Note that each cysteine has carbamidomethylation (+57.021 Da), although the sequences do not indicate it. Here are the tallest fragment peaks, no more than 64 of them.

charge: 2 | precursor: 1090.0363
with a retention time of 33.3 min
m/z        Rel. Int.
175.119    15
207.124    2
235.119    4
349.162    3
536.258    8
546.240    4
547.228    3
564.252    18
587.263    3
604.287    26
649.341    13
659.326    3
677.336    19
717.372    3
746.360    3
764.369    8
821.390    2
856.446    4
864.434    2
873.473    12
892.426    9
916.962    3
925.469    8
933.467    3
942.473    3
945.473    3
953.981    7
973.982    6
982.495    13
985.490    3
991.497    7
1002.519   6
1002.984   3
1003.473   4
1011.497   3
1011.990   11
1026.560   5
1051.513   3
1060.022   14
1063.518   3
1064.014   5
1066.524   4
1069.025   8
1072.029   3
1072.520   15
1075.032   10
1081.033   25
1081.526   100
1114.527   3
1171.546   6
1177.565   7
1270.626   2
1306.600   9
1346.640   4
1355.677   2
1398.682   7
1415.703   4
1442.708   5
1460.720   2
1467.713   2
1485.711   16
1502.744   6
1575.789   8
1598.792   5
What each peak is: y1+ = 175.119; y5+ = 604.287; y7+ = 873.473; y8+ = 1002.519; y13+ = 1415.703; y14+ = 1502.744; y17++ = 925.469; y18++ = 953.981; y19++ = 982.495; b6+ = 564.252; b7+ = 677.336; b8+ = 764.369; b9+ = 821.390; b10+ = 892.426; b11+ = 991.497; b13+ = 1177.565; b14+ = 1306.600; b16+ = 1575.789; b20++ = 1002.984; y5-NH3+ = 587.263; y7-NH3+ = 856.446; y8-NH3+ = 985.490; y9-NH3+ = 1114.527; y10-NH3+ = 1171.546; y11-NH3+ = 1270.626; y13-NH3+ = 1398.682; y14-NH3+ = 1485.711; y15-NH3+ = 1598.792; y17-NH3++ = 916.962; y18-NH3++ = 945.473; y19-NH3++ = 973.982; b6-H2O+ = 546.240; b6-NH3+ = 547.228; b7-H2O+ = 659.326; b8-H2O+ = 746.360; a6+ = 536.258; a7+ = 649.341; a10+ = 864.434; precursor-H2O++ = 1081.033; precursor-NH3++ = 1081.526; int PH-CO = 207.124; int PH = 235.119; int GGPH = 349.162
ID: SQGGPHLSGAVGEEIRPSMNR
Chance of being right: 99%
Calculated mass: 2178.0600 Da; Precursor mass error: -0.9 ppm; Matched intensity: 79%; Bond coverage: 13 of 20; Protein: GRB2-related adapter protein 2 (GRAP2, O75791); Position in protein: 164-184; Observed mass: 2178.058 Da

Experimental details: The sample material stems from Homo sapiens. Conditions of this sample: clinical group: histologically normal; time: adult; material: CD4+ T cells; extract: basic reversed-phase peptide fractionation; method: basic reversed-phase fractionation, LTQ Orbitrap Elite; fraction: 01. The protein sample was treated with trypsin for digestion. Precursors were fragmented using HCD.